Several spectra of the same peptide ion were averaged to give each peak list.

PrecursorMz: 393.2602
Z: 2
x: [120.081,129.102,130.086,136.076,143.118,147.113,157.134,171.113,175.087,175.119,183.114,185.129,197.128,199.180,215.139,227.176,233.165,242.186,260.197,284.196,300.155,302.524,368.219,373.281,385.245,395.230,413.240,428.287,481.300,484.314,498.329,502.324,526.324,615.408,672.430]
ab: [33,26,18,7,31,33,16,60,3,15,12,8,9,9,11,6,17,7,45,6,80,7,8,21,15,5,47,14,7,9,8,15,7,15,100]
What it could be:
  IGLEILK: almost certain
Elemental formula: C37H68N8O10 | Theoretical neutral mass: 784.5058 Da | Matched intensity: 77% | Cleavages seen: 6 of 6 | Residues the ladder does not order: none
Fragment matches: y1 147.113 | y2 260.197 | y3 373.281 | y4 502.324 | y5 615.408 | y6 672.430 | b2 171.113 | b3 284.196 | b4 413.240 | b5 526.324 | y1-H2O 129.102 | y1-NH3 130.086 | y2-H2O 242.186 | y4-H2O 484.314 | b4-H2O 395.230 | a2 143.118 | a4 385.245 | a5 498.329 | int(IL-CO) 199.180 | int(IL) 227.176 | int(GLE) 300.155

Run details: The sample was obtained from Escherichia coli. The data were collected using HCD fragmentation.